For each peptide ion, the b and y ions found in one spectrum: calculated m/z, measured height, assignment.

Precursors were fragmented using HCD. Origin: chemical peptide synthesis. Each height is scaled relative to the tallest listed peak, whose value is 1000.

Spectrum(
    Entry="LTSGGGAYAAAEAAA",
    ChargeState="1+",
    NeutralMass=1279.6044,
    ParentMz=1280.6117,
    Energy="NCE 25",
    mz=[544.273, 707.336, 778.373, 849.410, 920.447, 1049.490, 1120.527, 1191.564],
    intensity=[180, 349, 501, 639, 584, 660, 1000, 683],
    ann=["b(7)", "b(8)", "b(9)", "b(10)", "b(11)", "b(12)", "b(13)", "b(14)"]
)

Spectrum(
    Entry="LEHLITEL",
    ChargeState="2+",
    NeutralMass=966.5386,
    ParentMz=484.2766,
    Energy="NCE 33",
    mz=[132.102, 243.134, 261.145, 354.208, 380.193, 493.277, 606.361, 707.409, 836.451],
    intensity=[859, 647, 34, 32, 1000, 876, 379, 205, 144],
    ann=["y(1)", "b(2)", "y(2)", "b(6)²⁺", "b(3)", "b(4)", "b(5)", "b(6)", "b(7)"]
)

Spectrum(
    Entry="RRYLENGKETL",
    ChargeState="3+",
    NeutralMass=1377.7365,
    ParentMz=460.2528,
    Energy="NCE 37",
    mz=[132.102, 157.108, 233.150, 238.640, 295.182, 313.210, 359.703, 416.725, 445.236, 452.243, 509.283, 573.804, 589.357, 624.328, 718.399, 832.442, 889.464],
    intensity=[203, 47, 202, 25, 25, 24, 140, 150, 406, 41, 1000, 284, 20, 32, 36, 20, 82],
    ann=["y(1)", "b(2)²⁺", "y(2)", "b(3)²⁺", "b(4)²⁺", "b(2)", "b(5)²⁺", "b(6)²⁺", "b(7)²⁺", "y(8)²⁺", "b(8)²⁺", "b(9)²⁺", "b(4)", "b(10)²⁺", "b(5)", "b(6)", "b(7)"]
)

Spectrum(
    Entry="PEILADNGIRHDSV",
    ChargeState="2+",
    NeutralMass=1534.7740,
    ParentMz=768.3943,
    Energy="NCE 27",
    mz=[227.103, 340.187, 453.271, 457.204, 524.308, 598.805, 608.825, 613.305, 639.335, 655.347, 666.339, 709.855, 719.868, 783.411, 897.454, 923.483, 1012.481, 1079.584, 1083.518, 1196.602, 1309.686],
    intensity=[1000, 987, 307, 141, 224, 101, 144, 215, 298, 540, 781, 299, 170, 147, 433, 53, 606, 177, 916, 604, 190],
    ann=["b(2)", "b(3)", "b(4)", "y(4)", "b(5)", "y(11)²⁺", "b(11)²⁺", "y(5)", "b(6)", "y(12)²⁺", "b(12)²⁺", "b(13)²⁺", "y(13)²⁺", "y(7)", "y(8)", "b(9)", "y(9)", "b(10)", "y(10)", "y(11)", "y(12)"]
)

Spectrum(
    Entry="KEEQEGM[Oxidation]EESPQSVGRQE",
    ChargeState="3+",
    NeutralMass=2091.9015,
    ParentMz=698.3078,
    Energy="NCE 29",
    mz=[148.060, 258.145, 276.119, 294.659, 322.648, 338.175, 351.159, 387.187, 402.204, 424.676, 432.220, 450.730, 489.242, 494.246, 515.246, 553.719, 588.310, 597.235, 644.289, 645.761, 675.342, 701.310, 709.791, 753.307, 803.401, 848.345, 900.453, 909.402, 973.431, 977.388, 987.485, 1106.431, 1116.528, 1193.463, 1245.571],
    intensity=[36, 22, 24, 11, 7, 12, 39, 52, 14, 35, 36, 1000, 529, 113, 50, 52, 215, 67, 99, 22, 633, 88, 20, 11, 174, 96, 493, 23, 9, 83, 135, 85, 19, 196, 10],
    ann=["y(1)", "b(2)", "y(2)", "y(5)²⁺", "b(5)²⁺", "y(6)²⁺", "b(6)²⁺", "b(3)", "y(7)²⁺", "b(7)²⁺", "y(3)", "y(8)²⁺", "y(4)", "y(9)²⁺", "b(4)", "b(9)²⁺", "y(5)", "b(10)²⁺", "b(5)", "b(11)²⁺", "y(6)", "b(6)", "b(12)²⁺", "b(13)²⁺", "y(7)", "b(7)", "y(8)", "b(16)²⁺", "b(17)²⁺", "b(8)", "y(9)", "b(9)", "y(10)", "b(10)", "y(11)"]
)

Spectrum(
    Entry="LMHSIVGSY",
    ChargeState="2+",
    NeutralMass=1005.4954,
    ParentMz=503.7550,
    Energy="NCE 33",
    mz=[182.081, 245.132, 269.113, 291.657, 326.135, 369.702, 382.191, 413.218, 425.203, 469.223, 582.307, 625.319, 681.375, 738.397, 762.378, 825.429, 893.419],
    intensity=[1000, 7, 314, 2, 47, 2, 204, 4, 16, 345, 167, 38, 118, 71, 7, 54, 2],
    ann=["y(1)", "b(2)", "y(2)", "b(5)²⁺", "y(3)", "b(7)²⁺", "b(3)", "b(8)²⁺", "y(4)", "b(4)", "b(5)", "y(6)", "b(6)", "b(7)", "y(7)", "b(8)", "y(8)"]
)

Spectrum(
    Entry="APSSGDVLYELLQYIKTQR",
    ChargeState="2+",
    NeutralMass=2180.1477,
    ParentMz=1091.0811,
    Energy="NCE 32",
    mz=[169.097, 175.119, 256.129, 303.178, 343.161, 400.183, 404.225, 515.210, 532.320, 614.278, 645.404, 727.362, 784.446, 808.468, 833.980, 890.425, 936.526, 963.520, 1007.036, 1019.468, 1049.610, 1055.563, 1132.552, 1162.694, 1291.737, 1454.800, 1567.884, 1666.953, 1839.001],
    intensity=[169, 229, 104, 77, 87, 59, 427, 423, 528, 436, 325, 223, 78, 506, 74, 108, 595, 142, 48, 134, 651, 237, 88, 553, 759, 1000, 576, 137, 56],
    ann=["b(2)", "y(1)", "b(3)", "y(2)", "b(4)", "b(5)", "y(3)", "b(6)", "y(4)", "b(7)", "y(5)", "b(8)", "y(12)²⁺", "y(6)", "y(13)²⁺", "b(9)", "y(7)", "y(16)²⁺", "y(17)²⁺", "b(10)", "y(8)", "y(18)²⁺", "b(11)", "y(9)", "y(10)", "y(11)", "y(12)", "y(13)", "y(15)"]
)

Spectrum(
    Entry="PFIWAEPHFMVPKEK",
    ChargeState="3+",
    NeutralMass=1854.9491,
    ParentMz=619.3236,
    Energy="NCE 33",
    mz=[147.113, 245.128, 276.155, 358.213, 404.250, 489.745, 501.303, 508.273, 544.292, 556.800, 600.372, 615.329, 656.840, 731.412, 744.372, 749.879, 806.421, 878.480, 879.955, 1015.539, 1112.592, 1241.635, 1312.672],
    intensity=[222, 1000, 147, 204, 35, 48, 633, 153, 27, 317, 80, 40, 142, 147, 82, 324, 164, 223, 56, 60, 417, 46, 95],
    ann=["y(1)", "b(2)", "y(2)", "b(3)", "y(3)", "b(8)²⁺", "y(4)", "y(8)²⁺", "b(4)", "y(9)²⁺", "y(5)", "b(5)", "y(11)²⁺", "y(6)", "b(6)", "y(12)²⁺", "y(13)²⁺", "y(7)", "y(14)²⁺", "y(8)", "y(9)", "y(10)", "y(11)"]
)

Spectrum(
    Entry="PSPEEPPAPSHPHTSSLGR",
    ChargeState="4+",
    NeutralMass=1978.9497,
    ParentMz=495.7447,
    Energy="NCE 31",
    mz=[175.119, 185.092, 345.224, 379.201, 392.535, 411.187, 427.728, 432.257, 448.565, 480.916, 496.257, 519.289, 539.773, 540.230, 563.762, 588.299, 599.296, 620.336, 623.818, 637.283, 672.344, 720.871, 757.395, 805.373, 854.448, 991.507],
    intensity=[38, 104, 15, 24, 146, 111, 128, 26, 52, 315, 547, 65, 84, 556, 21, 1000, 41, 69, 225, 280, 555, 168, 55, 39, 413, 17],
    ann=["y(1)", "b(2)", "y(3)", "y(7)²⁺", "y(11)³⁺", "b(4)", "y(8)²⁺", "y(4)", "y(13)³⁺", "y(14)³⁺", "y(9)²⁺", "y(5)", "y(10)²⁺", "b(5)", "b(11)²⁺", "y(11)²⁺", "y(17)³⁺", "y(6)", "y(12)²⁺", "b(6)", "y(13)²⁺", "y(14)²⁺", "y(7)", "b(8)", "y(8)", "y(9)"]
)

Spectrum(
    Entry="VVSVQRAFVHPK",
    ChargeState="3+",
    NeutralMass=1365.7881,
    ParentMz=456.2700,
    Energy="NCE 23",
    mz=[147.113, 199.144, 244.166, 286.176, 335.206, 370.724, 381.224, 427.753, 444.259, 480.293, 491.783, 541.317, 562.322, 584.833, 634.367, 986.578],
    intensity=[2, 128, 29, 7, 2, 1, 3, 3, 2, 2, 16, 28, 5, 1000, 147, 1],
    ann=["y(1)", "b(2)", "y(2)", "b(3)", "b(6)²⁺", "b(7)²⁺", "y(3)", "y(7)²⁺", "b(8)²⁺", "y(4)", "y(8)²⁺", "y(9)²⁺", "b(10)²⁺", "y(10)²⁺", "y(11)²⁺", "b(9)"]
)

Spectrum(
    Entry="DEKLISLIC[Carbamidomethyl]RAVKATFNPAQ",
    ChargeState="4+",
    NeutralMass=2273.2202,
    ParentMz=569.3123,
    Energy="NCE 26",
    mz=[147.076, 218.114, 245.077, 315.166, 373.172, 486.256, 599.340, 616.013, 650.358, 654.028, 686.372, 686.379, 699.892, 710.058, 799.456, 799.458, 980.538],
    intensity=[965, 44, 29, 71, 25, 62, 41, 107, 63, 929, 349, 349, 251, 1000, 29, 29, 43],
    ann=["y(1)", "y(2)", "b(2)", "y(3)", "b(3)", "b(4)", "b(5)", "b(16)³⁺", "b(11)²⁺", "b(17)³⁺", "b(6)", "b(18)³⁺", "b(12)²⁺", "b(19)³⁺", "b(7)", "b(14)²⁺", "b(17)²⁺"]
)